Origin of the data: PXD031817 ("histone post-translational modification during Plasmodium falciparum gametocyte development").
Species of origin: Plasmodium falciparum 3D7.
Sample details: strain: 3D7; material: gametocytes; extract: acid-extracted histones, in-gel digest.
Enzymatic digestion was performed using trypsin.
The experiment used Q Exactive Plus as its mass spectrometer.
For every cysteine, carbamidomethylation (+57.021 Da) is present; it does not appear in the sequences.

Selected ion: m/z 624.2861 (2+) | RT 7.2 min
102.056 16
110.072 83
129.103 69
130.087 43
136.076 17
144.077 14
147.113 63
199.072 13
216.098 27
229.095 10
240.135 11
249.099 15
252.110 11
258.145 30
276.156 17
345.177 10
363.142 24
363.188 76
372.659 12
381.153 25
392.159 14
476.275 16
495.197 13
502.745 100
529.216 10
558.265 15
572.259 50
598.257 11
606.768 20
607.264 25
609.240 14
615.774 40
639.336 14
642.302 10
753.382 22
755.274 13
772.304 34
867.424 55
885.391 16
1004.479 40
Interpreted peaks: Imm-E 102.056 | Imm-H 110.072 | y1-18 129.103 | y1-17 130.087 | Imm-Y 136.076 | y1 147.113 | a2 216.098 | internal-NN 229.095 | internal-HN 252.110 | y2-18 258.145 | y2 276.156 | y3-18 345.177 | b3-18 363.142 | y3 363.188 | b3 381.153 | internal-NNY 392.159 | y4 476.275 | b4 495.197 | y8^2+ 502.745 | internal-HNNY 529.216 | y9-18^2+ 558.265 | b5 609.240 | precursor-17^2+ 615.774 | y5 639.336 | y6 753.382 | b6-17 755.274 | b6 772.304 | y7 867.424 | b7 885.391 | y8 1004.479
Leading candidate: NEHNNYISEK (99%)
PTMs: none
Formula: C52H78N16O20
Mass error: -0.1 ppm
Explained intensity: 84%
Bonds covered: 8 of 9
Species: Plasmodium falciparum
Measured neutral mass: 1246.558 Da